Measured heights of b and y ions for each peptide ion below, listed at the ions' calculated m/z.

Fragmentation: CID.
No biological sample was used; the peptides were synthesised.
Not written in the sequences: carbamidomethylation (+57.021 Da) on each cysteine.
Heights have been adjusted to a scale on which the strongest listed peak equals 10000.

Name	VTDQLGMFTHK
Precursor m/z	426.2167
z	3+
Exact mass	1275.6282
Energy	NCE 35
Product m/z	Int.	Ion
147.113	287	y1+
193.113	60	y3++
201.123	1742	b2+
266.648	210	y4++
284.172	111	y2+
316.150	167	b3+
332.168	264	y5++
360.679	510	y6++
385.219	332	y3+
417.221	3489	y7++
444.209	415	b4+
481.250	1013	y8++
532.288	787	y4+
538.763	10000	y9++
557.293	300	b5+
565.769	179	b10++
589.287	9736	y10++
614.314	320	b6+
663.328	255	y5+
720.350	877	y6+
745.355	83	b7+
833.434	302	y7+
892.423	18	b8+
961.492	13	y8+
1076.519	5	y9+
//

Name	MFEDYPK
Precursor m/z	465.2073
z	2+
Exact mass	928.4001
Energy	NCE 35
Product m/z	Int.	Ion
147.113	71	y1+
244.166	472	y2+
279.116	2507	b2+
326.153	8	y5++
399.687	328	y6++
407.229	1027	y3+
408.159	732	b3+
522.256	1182	y4+
523.186	939	b4+
651.298	10000	y5+
686.249	269	b5+
783.302	134	b6+
798.367	6128	y6+
//

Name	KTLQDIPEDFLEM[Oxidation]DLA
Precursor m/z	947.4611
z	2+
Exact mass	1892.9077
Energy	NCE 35
Product m/z	Int.	Ion
318.166	24	y3+
343.234	139	b3+
463.253	22	b8++
465.201	182	y4+
471.293	301	b4+
520.767	33	b9++
586.320	470	b5+
594.244	261	y5+
594.301	261	b10++
699.404	9844	b6+
707.328	376	y6+
715.364	173	b12++
788.882	570	b13++
796.456	236	b7+
846.395	3796	b14++
854.396	648	y7+
902.937	4456	b15++
925.499	1849	b8+
969.423	233	y8+
1040.526	883	b9+
1098.466	157	y9+
1187.594	905	b10+
1195.519	10000	y10+
1300.678	1296	b11+
1308.603	527	y11+
1423.630	241	y12+
1429.721	619	b12+
1551.688	126	y13+
1576.756	171	b13+
1664.772	70	y14+
1691.783	36	b14+
1765.820	24	y15+
//

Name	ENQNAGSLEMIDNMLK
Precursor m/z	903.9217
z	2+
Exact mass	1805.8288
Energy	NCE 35
Product m/z	Int.	Ion
260.197	75	y2+
372.151	111	b3+
391.237	379	y3+
486.194	280	b4+
505.280	1925	y4+
557.231	869	b5+
597.299	593	y10++
614.253	241	b6+
620.307	7139	y5+
661.328	60	y12++
701.285	289	b7+
718.350	169	y13++
733.391	3308	y6+
782.379	1627	y14++
814.369	676	b8+
839.400	814	y15++
864.432	5845	y7+
943.412	682	b9+
993.474	6045	y8+
1074.452	544	b10+
1106.558	4124	y9+
1187.536	1458	b11+
1193.590	3181	y10+
1250.612	10000	y11+
1302.563	889	b12+
1321.649	2612	y12+
1416.606	211	b13+
1435.692	2080	y13+
1547.646	387	b14+
1660.731	827	b15+
//

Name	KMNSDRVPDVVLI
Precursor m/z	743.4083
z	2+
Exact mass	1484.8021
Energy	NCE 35
Product m/z	Int.	Ion
245.186	188	y2+
260.143	64	b2+
344.254	61	y3+
374.186	31	b3+
416.211	55	b7++
443.323	143	y4+
455.790	20	y8++
461.218	2	b4+
464.737	46	b8++
513.303	245	y9++
522.251	930	b9++
558.350	163	y5+
571.785	1880	b10++
576.245	350	b5+
621.319	6221	b11++
655.403	785	y6+
677.861	10000	b12++
679.361	639	y12++
732.346	229	b6+
754.471	46	y7+
831.414	1111	b7+
910.572	431	y8+
928.467	129	b8+
1025.599	105	y9+
1043.494	922	b9+
1112.631	113	y10+
1142.562	430	b10+
1226.674	356	y11+
1241.631	550	b11+
1354.715	49	b12+
1357.714	359	y12+
//

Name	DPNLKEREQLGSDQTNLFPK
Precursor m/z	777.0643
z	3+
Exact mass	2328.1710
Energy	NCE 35
Product m/z	Int.	Ion
244.166	161	y2+
284.658	1	b5++
327.130	53	b3+
349.179	4	b6++
360.208	5	y6++
391.234	101	y3+
424.237	20	y7++
427.230	8	b7++
440.214	94	b4+
491.751	38	b8++
504.318	27	y4+
525.267	11	y9++
555.781	82	b9++
568.309	16	b5+
610.320	22	y11++
612.323	44	b10++
618.361	44	y5+
640.833	47	b11++
674.349	24	y12++
684.349	281	b12++
697.352	34	b6+
719.409	196	y6+
738.870	10000	y13++
741.863	257	b13++
805.892	66	b14++
816.921	135	y14++
847.467	236	y7+
853.453	20	b7+
856.416	129	b15++
881.442	357	y15++
913.437	144	b16++
945.489	664	y16++
962.494	87	y8+
969.979	223	b17++
982.495	31	b8+
1002.031	558	y17++
1043.514	750	b18++
1049.526	87	y9+
1059.053	118	y18++
1092.040	28	b19++
1106.548	241	y10+
1107.579	125	y19++
1110.554	71	b9+
1219.632	65	y11+
1223.638	17	b10+
1280.659	7	b11+
1347.690	15	y12+
1367.691	7	b12+
1476.733	7	y13+
1482.718	19	b13+
1610.777	1	b14+
1711.825	2	b15+
1761.877	5	y15+
1825.868	1	b16+
//

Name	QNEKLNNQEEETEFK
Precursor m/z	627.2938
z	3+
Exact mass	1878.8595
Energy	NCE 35
Product m/z	Int.	Ion
212.116	105	y3++
243.109	462	b2+
250.627	9	b4++
262.639	30	y4++
294.181	6763	y2+
307.169	23	b5++
327.161	290	y5++
364.190	157	b6++
372.151	733	b3+
391.682	197	y6++
421.212	1196	b7++
423.224	747	y3+
456.203	307	y7++
485.241	1096	b8++
500.246	135	b4+
520.233	1092	y8++
524.271	4541	y4+
549.762	1331	b9++
577.254	2432	y9++
613.330	364	b5+
614.284	459	b10++
634.276	239	y10++
653.314	4106	y5+
678.805	306	b11++
690.818	969	y11++
727.373	709	b6+
729.329	689	b12++
754.865	2073	y12++
782.357	10000	y6+
793.850	1702	b13++
819.386	3735	y13++
841.416	646	b7+
876.408	1377	y14++
911.399	8379	y7+
969.475	138	b8+
1039.458	849	y8+
1098.517	51	b9+
1153.501	330	y9+
1227.560	16	b10+
1267.544	61	y10+
1356.603	9	b11+
1380.628	27	y11+
1586.693	7	b13+
//

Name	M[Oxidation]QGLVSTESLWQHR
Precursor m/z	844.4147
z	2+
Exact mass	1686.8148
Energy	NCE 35
Product m/z	Int.	Ion
276.101	646	b2+
312.178	1063	y2+
333.123	1720	b3+
440.236	2061	y3+
446.207	1760	b4+
478.241	253	y7++
545.275	1459	b5+
572.281	407	y9++
621.815	219	y10++
626.316	3755	y4+
632.307	254	b6+
678.357	318	y11++
706.868	2340	y12++
733.355	199	b7+
739.400	1444	y5+
757.359	194	b13++
826.432	8267	y6+
862.398	413	b8+
949.430	184	b9+
955.474	1823	y7+
1056.522	2268	y8+
1062.514	384	b10+
1143.554	10000	y9+
1242.623	3762	y10+
1248.593	483	b11+
1355.707	458	y11+
1376.651	584	b12+
1412.728	1251	y12+
1513.710	529	b13+
1540.787	13	y13+
//

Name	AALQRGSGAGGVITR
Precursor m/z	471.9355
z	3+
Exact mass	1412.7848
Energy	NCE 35
Product m/z	Int.	Ion
138.587	1	y2++
143.081	190	b2+
175.119	120	y1+
195.129	51	y3++
244.663	300	y4++
256.166	259	b3+
270.666	66	b5++
273.174	154	y5++
276.167	752	y2+
299.177	51	b6++
301.685	19	y6++
337.203	191	y7++
342.693	619	b7++
371.204	442	b8++
384.224	380	b4+
389.251	4973	y3+
409.230	71	y9++
437.741	106	y10++
463.744	50	b11++
488.319	858	y4+
515.791	1058	y11++
540.325	253	b5+
545.341	1923	y5+
569.820	514	b13++
597.347	138	b6+
602.362	4026	y6+
620.344	175	b14++
636.363	10000	y13++
671.881	426	y14++
673.399	307	y7+
684.379	420	b7+
730.421	482	y8+
741.400	449	b8+
812.437	577	b9+
817.453	32	y9+
869.459	153	b10+
874.474	58	y10+
926.480	396	b11+
1025.549	82	b12+
//

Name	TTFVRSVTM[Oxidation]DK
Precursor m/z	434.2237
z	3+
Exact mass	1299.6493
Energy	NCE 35
Product m/z	Int.	Ion
147.113	59	y1+
203.103	955	b2+
205.091	13	y3++
255.615	10	y4++
262.140	17	y2+
303.174	48	b5++
305.149	27	y5++
346.690	33	b6++
348.665	24	y6++
350.171	30	b3+
396.224	251	b7++
409.175	29	y3+
426.716	68	y7++
449.239	23	b4+
476.250	718	y8++
510.223	420	y4+
520.266	37	b9++
549.784	10000	y9++
577.779	56	b10++
600.308	762	y10++
605.341	293	b5+
609.291	11	y5+
692.373	23	b6+
696.323	37	y6+
791.441	12	b7+
852.424	2	y7+
//

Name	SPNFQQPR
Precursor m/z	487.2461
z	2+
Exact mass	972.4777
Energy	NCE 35
Product m/z	Int.	Ion
175.119	469	y1+
185.092	1349	b2+
264.648	99	y4++
272.172	5991	y2+
299.135	571	b3+
338.182	585	y5++
395.204	3809	y6++
400.230	4260	y3+
443.730	7285	y7++
446.203	3018	b4+
528.289	10000	y4+
574.262	1699	b5+
675.357	6309	y5+
702.321	2939	b6+
789.400	5527	y6+
799.373	225	b7+
886.453	105	y7+
//

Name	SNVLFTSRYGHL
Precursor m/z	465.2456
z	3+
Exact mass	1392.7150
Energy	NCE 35
Product m/z	Int.	Ion
132.102	15	y1+
202.082	4199	b2+
245.126	98	y4++
269.161	105	y2+
301.151	2971	b3+
326.182	82	y3+
366.693	431	y6++
414.235	1000	b4+
417.217	2166	y7++
453.246	627	b8++
489.246	489	y4+
490.751	8901	y8++
534.777	68	b9++
547.293	10000	y9++
561.303	283	b5+
563.288	64	b10++
596.827	7671	y10++
631.817	410	b11++
645.347	229	y5+
653.849	505	y11++
662.351	60	b6+
732.379	48	y6+
749.383	42	b7+
833.426	113	y7+
905.484	5	b8+
980.495	20	y8+
//